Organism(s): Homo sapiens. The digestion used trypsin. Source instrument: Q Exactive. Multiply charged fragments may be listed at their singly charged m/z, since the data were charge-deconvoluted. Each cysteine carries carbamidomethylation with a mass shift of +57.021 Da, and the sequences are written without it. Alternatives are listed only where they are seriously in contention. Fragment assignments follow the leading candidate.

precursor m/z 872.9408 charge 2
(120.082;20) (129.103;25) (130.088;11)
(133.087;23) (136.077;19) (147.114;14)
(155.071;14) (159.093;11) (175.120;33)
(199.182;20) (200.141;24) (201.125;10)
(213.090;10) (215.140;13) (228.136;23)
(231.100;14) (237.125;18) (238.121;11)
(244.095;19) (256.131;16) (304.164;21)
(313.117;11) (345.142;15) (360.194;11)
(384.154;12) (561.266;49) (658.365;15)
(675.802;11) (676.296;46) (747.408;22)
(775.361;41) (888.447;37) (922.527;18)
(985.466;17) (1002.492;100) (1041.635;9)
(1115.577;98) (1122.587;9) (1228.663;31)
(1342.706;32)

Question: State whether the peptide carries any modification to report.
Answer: The answer is no.

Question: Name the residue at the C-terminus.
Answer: Arginine, R.

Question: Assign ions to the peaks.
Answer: 175.120 -> y1+; 200.141 -> int(NL-CO); 213.090 -> int(TE-H2O); 228.136 -> int(NL); 231.100 -> int(TE); 244.095 -> int(EN); 256.131 -> b3-H2O+; 304.164 -> y2+; 345.142 -> int(TEN); 561.266 -> y4+; 676.296 -> y5+; 775.361 -> y6+; 888.447 -> y7+; 985.466 -> y8-NH3+; 1002.492 -> y8+; 1115.577 -> y9+; 1228.663 -> y10+; 1342.706 -> y11+

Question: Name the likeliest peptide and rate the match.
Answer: ATTENLLNLVDQEER [99%]

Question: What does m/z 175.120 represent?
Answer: The peak at m/z 175.120 is assigned to y1+, which represents the last residue (R), charge 1+.

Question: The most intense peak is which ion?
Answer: m/z 1002.492 is assigned as y8+, that is, the last 8 residues (NLVDQEER), charge 1+.